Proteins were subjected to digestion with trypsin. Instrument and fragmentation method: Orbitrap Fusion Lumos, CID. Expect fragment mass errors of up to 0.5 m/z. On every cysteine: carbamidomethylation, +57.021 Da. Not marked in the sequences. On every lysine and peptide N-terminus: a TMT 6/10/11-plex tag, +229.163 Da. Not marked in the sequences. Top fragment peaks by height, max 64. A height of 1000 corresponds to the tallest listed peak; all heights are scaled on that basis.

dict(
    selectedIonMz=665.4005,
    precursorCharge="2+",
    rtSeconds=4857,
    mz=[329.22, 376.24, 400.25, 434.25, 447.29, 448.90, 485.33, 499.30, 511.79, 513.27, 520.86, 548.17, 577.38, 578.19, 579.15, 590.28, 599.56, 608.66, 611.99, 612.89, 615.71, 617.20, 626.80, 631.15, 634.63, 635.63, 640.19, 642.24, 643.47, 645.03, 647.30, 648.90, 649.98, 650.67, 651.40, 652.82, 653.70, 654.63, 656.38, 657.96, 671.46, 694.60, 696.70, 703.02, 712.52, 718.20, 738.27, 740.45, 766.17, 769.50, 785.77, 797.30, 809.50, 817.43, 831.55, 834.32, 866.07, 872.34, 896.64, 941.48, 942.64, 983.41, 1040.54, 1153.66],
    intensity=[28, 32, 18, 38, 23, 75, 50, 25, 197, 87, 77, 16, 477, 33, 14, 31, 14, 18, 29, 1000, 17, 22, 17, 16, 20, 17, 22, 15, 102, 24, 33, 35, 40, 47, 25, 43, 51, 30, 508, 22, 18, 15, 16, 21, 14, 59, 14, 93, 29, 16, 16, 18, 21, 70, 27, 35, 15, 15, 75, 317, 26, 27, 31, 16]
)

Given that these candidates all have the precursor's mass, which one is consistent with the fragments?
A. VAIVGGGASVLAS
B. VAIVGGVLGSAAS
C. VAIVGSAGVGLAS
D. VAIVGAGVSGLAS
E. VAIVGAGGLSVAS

D (VAIVGAGVSGLAS).

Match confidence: confident
Assigned peaks:
ion	m/z
y5	434.25
a3	485.33
b3	513.27
y7	590.28
y8-H2O	643.47
b5-H2O	651.40
precursor-H2O²⁺	656.38
y9	718.20
b6	740.45
y10	817.43
b8	896.64
b10	1040.54